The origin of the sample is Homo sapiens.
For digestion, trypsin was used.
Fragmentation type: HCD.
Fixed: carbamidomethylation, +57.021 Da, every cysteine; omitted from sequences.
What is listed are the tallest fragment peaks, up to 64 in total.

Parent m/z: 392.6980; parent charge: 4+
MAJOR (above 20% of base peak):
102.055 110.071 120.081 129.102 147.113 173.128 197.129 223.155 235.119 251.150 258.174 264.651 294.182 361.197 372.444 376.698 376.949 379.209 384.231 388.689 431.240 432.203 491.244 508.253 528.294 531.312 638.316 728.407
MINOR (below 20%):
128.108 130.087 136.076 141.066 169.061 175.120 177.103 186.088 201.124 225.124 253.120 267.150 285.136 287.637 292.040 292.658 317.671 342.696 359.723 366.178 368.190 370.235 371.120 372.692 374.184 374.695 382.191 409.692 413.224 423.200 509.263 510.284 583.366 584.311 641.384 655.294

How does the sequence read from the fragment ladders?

Precursor m/z 392.6980, charge 4+, neutral mass 1566.763 Da.

Start at 19.018 (water plus a proton) and follow the y series from the C-terminus:
y1 147.113: +128.095 = K
y2 294.182: +147.069 = F
y3 431.240: +137.058 = H
y4 528.294: +97.054 = P
y5 641.384: +113.090 = L/I
y6 728.407: +87.023 = S
MH+ - last y ion: 839.36 = a gap that this step does not resolve

Stepping through the b ions from the N-terminus, beginning from a proton (1.007):
b2 251.150: +250.143 = tentatively H + L/I, order unknown
b3 379.209: +128.059 = Q
b4 508.253: +129.044 = E
b5 655.294: +147.041 = M(+15.99)

From b 655.294, y 728.407 and the neutral mass: 185.08 = tentatively A + N, or G + Q, order unknown

Combined: <250.143>QEM[Oxidation]<185.08>SLPHFK. These steps give only the mass of each gap. Read L as L or I.

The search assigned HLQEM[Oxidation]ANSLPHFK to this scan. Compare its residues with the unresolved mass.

- HL: calculated 250.143, observed 250.143
- AN: calculated 185.080, observed 185.08
Peptide mass: 1566.761 Da (calculated).

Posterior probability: 0.99
Labelled peaks: 102.055 = imm. E | 110.071 = imm. H | 120.081 = imm. F | 129.102 = y1-H2O | 130.087 = y1-NH3 | 147.113 = y1 | 173.128 = int(SL-CO) | 186.088 = int(AN) | 201.124 = int(SL) | 223.155 = a2 | 235.119 = int(PH) | 251.150 = b2 | 264.651 = y4²⁺ | 285.136 = int(HF) | 294.182 = y2 | 361.197 = b3-H2O | 376.698 = precursor-CH4SO⁴⁺ | 376.949 = precursor-CH4SO⁴⁺+i | 379.209 = b3 | 382.191 = int(PHF) | 413.224 = y7-NH3²⁺ | 431.240 = y3 | 508.253 = b4 | 510.284 = y4-H2O | 528.294 = y4 | 641.384 = y5 | 655.294 = b5 | 728.407 = y6